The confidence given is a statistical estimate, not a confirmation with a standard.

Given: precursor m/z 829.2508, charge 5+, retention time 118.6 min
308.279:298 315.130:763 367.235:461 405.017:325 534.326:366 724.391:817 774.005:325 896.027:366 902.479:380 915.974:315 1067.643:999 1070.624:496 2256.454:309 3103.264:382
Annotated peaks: y8 1067.643; y8(2+) 534.326; y15(2+) 896.027; b9 1070.624; internal AAGD 315.130; internal APVV 367.235
Candidate: TALHHQLLRPAVTEEAAGDAAAGAPVVALEDPRLQELRR [uncertain, 60%] or none of these [uncertain, 40%]
Precursor neutral mass: 4141.218 Da

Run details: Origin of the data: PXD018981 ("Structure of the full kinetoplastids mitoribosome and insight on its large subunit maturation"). Organisms in this study: Leishmania tarentolae and Trypanosoma cruzi cruzi. Protein cleavage by trypsin. Instrument: Q Exactive (fragmentation by HCD).